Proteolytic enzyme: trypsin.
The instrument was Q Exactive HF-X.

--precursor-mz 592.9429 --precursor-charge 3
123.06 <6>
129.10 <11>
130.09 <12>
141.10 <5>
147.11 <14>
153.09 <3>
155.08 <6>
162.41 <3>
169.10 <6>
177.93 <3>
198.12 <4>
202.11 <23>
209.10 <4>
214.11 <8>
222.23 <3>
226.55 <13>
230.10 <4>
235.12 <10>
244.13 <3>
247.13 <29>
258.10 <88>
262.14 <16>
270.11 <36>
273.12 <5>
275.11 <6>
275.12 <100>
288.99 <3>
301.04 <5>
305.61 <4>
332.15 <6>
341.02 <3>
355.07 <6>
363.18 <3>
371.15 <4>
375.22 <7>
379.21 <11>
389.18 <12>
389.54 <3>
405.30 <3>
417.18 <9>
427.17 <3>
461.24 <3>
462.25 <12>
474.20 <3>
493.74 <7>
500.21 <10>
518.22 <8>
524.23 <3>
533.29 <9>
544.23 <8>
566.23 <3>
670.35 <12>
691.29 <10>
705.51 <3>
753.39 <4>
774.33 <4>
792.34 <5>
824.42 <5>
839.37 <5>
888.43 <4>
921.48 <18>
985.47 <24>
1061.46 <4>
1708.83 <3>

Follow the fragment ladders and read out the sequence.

The precursor sits at m/z 592.9429 with charge 3+, so the neutral mass is 1775.807 Da.

y series, reading in from the C-terminus, initial value water plus a proton (19.018):
y1 147.11: +128.09 = K
y2 262.14: +115.03 = D
y3 375.22: +113.08 = L/I
y4 462.25: +87.03 = S
y5 533.29: +71.04 = A
y6 670.35: +137.06 = H
y8 888.43: +218.08 = a mass that would fit A + M(+15.99), or M + S
y9 985.47: +97.04 = P
Subtracting the last y ion from MH+: 791.34 = a gap, left open

b ladder, read from the N-terminal end, beginning with a proton (1.007):
b2 275.12: +274.11 = perhaps H + H
b ion 544.23: +269.11 = a gap, left open
b ion 691.29: +147.06 = F
b ion 792.34: +101.05 = T

Sequence with mass gaps: <274.11><269.11>FTP<218.08>HASLDK. L is written for L/I.

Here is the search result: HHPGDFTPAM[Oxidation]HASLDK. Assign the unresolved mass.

- HH: calculated 274.118, observed 274.11
- PGD: calculated 269.101, observed 269.11
- AM[Oxidation]: calculated 218.073, observed 218.08
Total: 1775.805 Da calculated, 1775.807 Da from the precursor.

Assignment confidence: strong
Annotation: y1-H2O (129.10); y1-NH3 (130.09); internal PA-CO (141.10); y1 (147.11); internal PG (155.08); internal PA (169.10); internal HA (209.10); internal HP (235.12); y2-H2O (244.13); a2 (247.13); y2 (262.14); internal PGD (270.11); b2 (275.12); y3 (375.22); internal PGDF (417.18); internal AM[Oxidation]HA (427.17); y4 (462.25); internal PGDFT (518.22); y5 (533.29); b5 (544.23); y6 (670.35); b6 (691.29); y7-CH4SO (753.39); b7-H2O (774.33); b7 (792.34); y8-CH4SO (824.42); y8 (888.43); y9-CH4SO (921.48); y9 (985.47)